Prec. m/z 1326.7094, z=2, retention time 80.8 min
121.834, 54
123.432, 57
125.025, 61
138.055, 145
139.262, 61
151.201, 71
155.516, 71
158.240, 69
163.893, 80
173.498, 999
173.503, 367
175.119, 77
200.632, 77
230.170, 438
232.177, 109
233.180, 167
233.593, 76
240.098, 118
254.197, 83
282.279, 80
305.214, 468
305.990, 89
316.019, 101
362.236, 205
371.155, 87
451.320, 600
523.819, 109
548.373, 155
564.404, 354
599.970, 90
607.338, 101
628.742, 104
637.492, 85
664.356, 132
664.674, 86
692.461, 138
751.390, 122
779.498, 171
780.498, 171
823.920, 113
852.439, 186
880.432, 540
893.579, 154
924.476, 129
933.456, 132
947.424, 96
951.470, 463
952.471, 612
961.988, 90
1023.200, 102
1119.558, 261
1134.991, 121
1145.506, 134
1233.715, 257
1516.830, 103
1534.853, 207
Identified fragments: {"451.320": "y1 +K(+304.21)", "564.404": "y2 +L", "692.461": "y3 +Q", "779.498": "y4 +S", "362.236": "b1 +(+304.21)-G", "607.338": "b4 +GST", "664.356": "b5 +G", "751.390": "b6 +S", "880.432": "b7 +E", "951.470": "b8 +A", "1119.558": "b10 +PA", "1516.830": "y11-NH3", "933.456": "b8-H2O", "852.439": "a7", "305.214": "tag ion", "780.498": "y4 isotope"}
First choice: (+304.21)-GGSTGSEAPAPGFPENLSQLK(+304.21)
Posterior probability: 99%
Mods: a TMTpro tag on the N-terminus and a TMTpro tag on K21; Formula: C104[13C]14H188N26[15N]4O38; Calculated monoisotopic mass: 2651.4052 Da; Mass error: -0.4 ppm; Explained intensity: 40%; Bond coverage: 11 of 20; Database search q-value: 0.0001; Organism: Rattus norvegicus; Residues the ladder does not order: G2-T4, P9-A10, P11-L17

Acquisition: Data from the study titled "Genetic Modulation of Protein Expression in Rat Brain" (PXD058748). This one is from Rattus norvegicus. Sample conditions: material: whole brain. The digesting enzyme was trypsin. Note that the data were acquired on Orbitrap Fusion with HCD fragmentation.